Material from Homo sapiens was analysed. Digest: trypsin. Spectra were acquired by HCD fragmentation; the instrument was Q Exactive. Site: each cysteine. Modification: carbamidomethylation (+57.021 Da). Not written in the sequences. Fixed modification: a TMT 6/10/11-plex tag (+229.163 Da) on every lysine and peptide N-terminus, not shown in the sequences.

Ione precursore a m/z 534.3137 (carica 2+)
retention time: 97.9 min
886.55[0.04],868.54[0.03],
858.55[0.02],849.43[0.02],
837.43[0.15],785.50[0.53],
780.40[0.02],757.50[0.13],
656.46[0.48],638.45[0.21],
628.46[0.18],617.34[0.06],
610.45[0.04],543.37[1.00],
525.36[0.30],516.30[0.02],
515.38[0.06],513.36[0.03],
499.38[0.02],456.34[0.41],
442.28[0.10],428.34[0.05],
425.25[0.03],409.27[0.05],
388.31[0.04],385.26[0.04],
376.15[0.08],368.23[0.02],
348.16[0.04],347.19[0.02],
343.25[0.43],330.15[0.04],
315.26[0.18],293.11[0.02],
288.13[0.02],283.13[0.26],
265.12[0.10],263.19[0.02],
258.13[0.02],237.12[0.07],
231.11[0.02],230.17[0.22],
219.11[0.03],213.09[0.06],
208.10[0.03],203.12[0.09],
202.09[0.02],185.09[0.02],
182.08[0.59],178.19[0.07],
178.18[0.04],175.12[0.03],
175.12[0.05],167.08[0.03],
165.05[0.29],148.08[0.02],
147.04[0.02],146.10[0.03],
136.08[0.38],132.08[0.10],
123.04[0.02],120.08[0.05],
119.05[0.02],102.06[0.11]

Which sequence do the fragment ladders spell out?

The 2+ precursor ion, m/z 534.3137, has neutral mass 1066.613 Da.

b-ion series, N-terminus onward, starting at 1.007 (a proton):
b1 343.25: +342.24 = L/I with the terminal +229.16
b2 456.34: +113.09 = L/I
b3 543.37: +87.03 = S
b4 656.46: +113.09 = L/I
b5 785.50: +129.04 = E
b6 886.55: +101.05 = T
From the last b ion to the whole peptide (MH+ - H2O): 163.06 = Y

This spectrum was matched to IISLETY, which has a computed mass of 1066.611 Da. The mass differences alone cannot distinguish L from I.

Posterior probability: 99%
Fragment assignments: [(102.06, "E immonium"), (136.08, "Y immonium"), (182.08, "y_1"), (230.17, "whole tag"), (265.12, "y_2-H2O"), (283.13, "y_2"), (315.26, "a_1"), (343.25, "b_1"), (428.34, "a_2"), (456.34, "b_2"), (515.38, "a_3"), (525.36, "b_3-H2O"), (543.37, "b_3"), (628.46, "a_4"), (638.45, "b_4-H2O"), (656.46, "b_4"), (757.50, "a_5"), (785.50, "b_5"), (858.55, "a_6"), (868.54, "b_6-H2O"), (886.55, "b_6")]